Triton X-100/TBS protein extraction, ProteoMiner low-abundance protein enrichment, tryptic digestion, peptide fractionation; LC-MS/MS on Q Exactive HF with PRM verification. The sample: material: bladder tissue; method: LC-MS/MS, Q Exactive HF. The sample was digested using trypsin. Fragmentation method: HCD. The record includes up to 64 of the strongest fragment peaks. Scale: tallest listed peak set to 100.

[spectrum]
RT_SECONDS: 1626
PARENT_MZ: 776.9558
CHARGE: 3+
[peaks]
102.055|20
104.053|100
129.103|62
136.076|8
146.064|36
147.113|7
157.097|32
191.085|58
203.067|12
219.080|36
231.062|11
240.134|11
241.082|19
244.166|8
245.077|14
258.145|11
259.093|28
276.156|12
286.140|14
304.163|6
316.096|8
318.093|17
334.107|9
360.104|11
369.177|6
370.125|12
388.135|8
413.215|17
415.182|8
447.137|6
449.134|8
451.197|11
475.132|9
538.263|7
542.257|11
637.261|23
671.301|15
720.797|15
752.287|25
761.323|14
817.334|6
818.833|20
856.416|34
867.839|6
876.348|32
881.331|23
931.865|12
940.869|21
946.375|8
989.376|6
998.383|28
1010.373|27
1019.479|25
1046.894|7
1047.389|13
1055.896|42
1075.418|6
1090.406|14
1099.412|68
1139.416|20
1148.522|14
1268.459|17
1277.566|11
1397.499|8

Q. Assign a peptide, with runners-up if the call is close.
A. MSDDEDDDEEEYGKEEHEK
Confidence: very strong

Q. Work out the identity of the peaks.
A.
imm. M 104.05
y18^2 1099.41
y1-18 129.10
a2 191.09
y17^2 1055.90
b2 219.08
y7 856.42
y14^2 876.35
y16^2 998.38
int EE 259.09
y8 1019.48
y15^2 940.87
imm. E 102.06
y13^2 818.83
int EE-18 241.08
y3 413.22
int SDD 318.09
y5 671.30
y18-18^2 1090.41
y12^2 761.32
y9 1148.52
int DE 245.08
y17-17^2 1047.39
int SD 203.07
y15-18^2 931.87
y2 276.16
int EEE-18 370.13
y2-18 258.15
y10 1277.57
int DD 231.06
int DDE 360.10
y4 542.26
int DDED 475.13
b3 334.11
imm. Y 136.08
int EEE 388.14
b3-18 316.10
b4 449.13
y17-18^2 1046.89
y1 147.11
int SDDE 447.14
y14-17^2 867.84
y16-18^2 989.38

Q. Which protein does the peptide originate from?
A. Transcription elongation factor SPT6 (SUPT6H, Q7KZ85), residues 124 to 142.

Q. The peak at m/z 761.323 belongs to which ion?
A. The signal at m/z 761.323 corresponds to y12^2, namely the last 12 residues (DEEEYGKEEHEK), charge 2+.